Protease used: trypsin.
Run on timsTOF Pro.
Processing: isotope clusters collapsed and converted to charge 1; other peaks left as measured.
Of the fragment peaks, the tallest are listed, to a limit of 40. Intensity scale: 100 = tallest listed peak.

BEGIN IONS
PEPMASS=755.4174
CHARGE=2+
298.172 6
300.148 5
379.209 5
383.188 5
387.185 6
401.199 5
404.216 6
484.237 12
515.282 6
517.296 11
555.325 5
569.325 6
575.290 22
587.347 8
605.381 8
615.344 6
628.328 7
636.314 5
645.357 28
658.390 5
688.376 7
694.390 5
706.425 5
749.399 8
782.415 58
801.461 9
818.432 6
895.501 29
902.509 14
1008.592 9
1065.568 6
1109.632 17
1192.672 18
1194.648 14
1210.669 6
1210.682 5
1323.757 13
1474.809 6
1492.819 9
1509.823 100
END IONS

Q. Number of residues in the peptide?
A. The peptide has 13 residues.

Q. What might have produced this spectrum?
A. GELTTLIHQLQEK (0.99)

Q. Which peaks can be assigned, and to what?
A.
int IHQ 379.21
b4-H2O 383.19
y3-NH3 387.19
b4 401.20
y3 404.22
b5-H2O 484.24
y4 517.30
y9^2+ 555.33
b6 615.34
y5-NH3 628.33
y5 645.36
y6 782.42
y7 895.50
y8 1008.59
y9 1109.63
y10-H2O 1192.67
y10 1210.68
y11 1323.76
precursor 1509.82

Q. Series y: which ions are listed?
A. y3, y4, y5, y6, y7, y8, y9, y10 and y11.

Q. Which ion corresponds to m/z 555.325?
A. The ion y9^2+ gives the peak at m/z 555.325; it corresponds to the last 9 residues (TLIHQLQEK), charge 2+.